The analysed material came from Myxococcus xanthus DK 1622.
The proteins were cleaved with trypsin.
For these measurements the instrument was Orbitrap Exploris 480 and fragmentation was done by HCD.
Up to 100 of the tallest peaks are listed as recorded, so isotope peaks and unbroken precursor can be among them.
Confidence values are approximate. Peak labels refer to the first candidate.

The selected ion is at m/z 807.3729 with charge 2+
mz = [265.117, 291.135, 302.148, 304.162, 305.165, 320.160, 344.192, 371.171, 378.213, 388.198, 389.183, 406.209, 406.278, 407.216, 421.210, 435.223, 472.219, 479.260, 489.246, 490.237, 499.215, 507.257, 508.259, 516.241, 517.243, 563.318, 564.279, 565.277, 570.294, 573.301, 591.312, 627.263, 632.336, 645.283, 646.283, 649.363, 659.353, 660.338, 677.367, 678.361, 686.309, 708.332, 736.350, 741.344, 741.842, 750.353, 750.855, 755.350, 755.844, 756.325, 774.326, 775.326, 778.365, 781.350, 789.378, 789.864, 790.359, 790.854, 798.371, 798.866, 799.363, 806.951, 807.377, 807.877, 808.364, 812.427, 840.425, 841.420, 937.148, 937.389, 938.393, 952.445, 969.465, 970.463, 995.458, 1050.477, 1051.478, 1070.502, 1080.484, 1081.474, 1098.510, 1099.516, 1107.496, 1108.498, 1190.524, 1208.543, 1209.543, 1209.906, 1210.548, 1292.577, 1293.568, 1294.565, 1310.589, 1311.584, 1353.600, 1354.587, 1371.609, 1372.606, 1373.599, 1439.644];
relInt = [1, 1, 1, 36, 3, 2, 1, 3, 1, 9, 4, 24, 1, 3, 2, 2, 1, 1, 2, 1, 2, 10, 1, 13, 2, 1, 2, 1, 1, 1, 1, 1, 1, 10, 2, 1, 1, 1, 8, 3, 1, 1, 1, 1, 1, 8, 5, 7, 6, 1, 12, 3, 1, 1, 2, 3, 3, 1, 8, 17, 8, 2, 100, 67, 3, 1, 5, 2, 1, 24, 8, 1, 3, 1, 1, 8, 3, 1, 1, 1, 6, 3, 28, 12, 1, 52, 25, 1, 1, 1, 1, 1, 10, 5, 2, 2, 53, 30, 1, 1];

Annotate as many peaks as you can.
807.377: parent^2+, 807.877: parent^2+ isotope, 1371.609: y11, 1208.543: y10, 304.162: y2, 1372.606: y11 isotope, 1107.496: y9, 1209.543: y10 isotope, 937.389: y7, 406.209: b3, 798.866: parent-17^2+, 516.241: y4, 1108.498: y9 isotope, 774.326: y6, 1310.589: b11, 507.257: b4, 645.283: y5, 388.198: b3-18, 938.393: y7 isotope, 799.363: parent-17^2+ isotope, 798.371: parent-18^2+, 677.367: b6, 750.353: y12^2+, 1050.477: y8, 1098.510: b9, 750.855: y12^2+ isotope, 1311.584: b11 isotope, 840.425: b7, 389.183: b3-17, 969.465: b8, 1099.516: b9 isotope, 305.165: y2 isotope, 1051.478: y8 isotope, 775.326: y6 isotope, 564.279: b5, 1353.600: y11-18, 499.215: y4-17, 489.246: b4-18, 517.243: y4 isotope, 646.283: y5 isotope, 435.223: internal YTGL, 1354.587: y11-17, 1373.599: y11 2nd isotope, 1292.577: b11-18, 660.338: b6-17, 378.213: a3, 1190.524: y10-18, 970.463: b8 isotope, 649.363: a6, 479.260: a4, 741.842: y12-17^2+, 1210.548: y10 2nd isotope, 659.353: b6-18, 812.427: a7, 686.309: y11^2+, 508.259: b4 isotope, 1439.644: b12, 741.344: y12-18^2+, 565.277: b5 isotope, 1081.474: b9-17, 952.445: b8-17, 265.117: internal YT

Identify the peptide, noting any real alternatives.
NKYTGLYEEPDER
Assignment confidence: secure, 99%

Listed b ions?
b3, b4, b5, b6, b7, b8, b9, b11 and b12.

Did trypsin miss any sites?
Yes, 1: after K2.